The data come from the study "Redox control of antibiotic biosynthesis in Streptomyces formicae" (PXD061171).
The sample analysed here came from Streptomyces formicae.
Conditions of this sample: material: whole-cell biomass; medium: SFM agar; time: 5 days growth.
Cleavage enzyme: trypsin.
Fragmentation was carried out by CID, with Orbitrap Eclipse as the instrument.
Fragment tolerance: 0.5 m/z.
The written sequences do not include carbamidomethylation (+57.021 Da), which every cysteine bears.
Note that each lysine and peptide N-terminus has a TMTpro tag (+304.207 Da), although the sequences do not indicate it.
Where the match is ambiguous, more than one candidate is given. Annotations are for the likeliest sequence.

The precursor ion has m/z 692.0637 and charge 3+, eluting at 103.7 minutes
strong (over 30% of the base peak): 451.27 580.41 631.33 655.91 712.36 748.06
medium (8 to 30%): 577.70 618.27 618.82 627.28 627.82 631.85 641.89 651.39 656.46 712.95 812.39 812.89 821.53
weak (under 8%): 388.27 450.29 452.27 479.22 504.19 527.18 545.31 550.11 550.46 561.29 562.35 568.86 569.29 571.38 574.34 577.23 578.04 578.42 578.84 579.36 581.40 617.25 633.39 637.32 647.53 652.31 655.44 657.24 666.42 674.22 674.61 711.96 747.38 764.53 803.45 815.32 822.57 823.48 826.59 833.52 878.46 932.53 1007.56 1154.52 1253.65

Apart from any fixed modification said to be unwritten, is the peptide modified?
Yes, it has oxidation on M2.

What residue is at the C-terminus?
Lysine (K)

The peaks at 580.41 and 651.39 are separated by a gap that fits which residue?
The separation is 70.98, consistent with alanine (A) at residue mass 71.04.

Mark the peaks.
748.06 -> b11^2+ | 580.41 -> y2 | 451.27 -> y1 | 651.39 -> y3 | 627.28 -> b8^2+ | 812.39 -> b12^2+ | 618.27 -> b8-H2O^2+ | 577.70 -> b7^2+ | 821.53 -> y5 | 581.40 -> y2 M+1 | 633.39 -> y3-H2O | 452.27 -> y1 M+1 | 562.35 -> y2-H2O | 1007.56 -> b6 | 655.44 -> y9^2+ | 764.53 -> y4 | 711.96 -> y10^2+ | 1253.65 -> b8 | 1154.52 -> b7 | 822.57 -> y5 M+1 | 878.46 -> b5

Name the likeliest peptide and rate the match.
AM(ox)ELLEFVGLAEK, very high, 99%

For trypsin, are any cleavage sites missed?
Count: 0.

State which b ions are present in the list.
b5, b6, b7, b8, b11 and b12.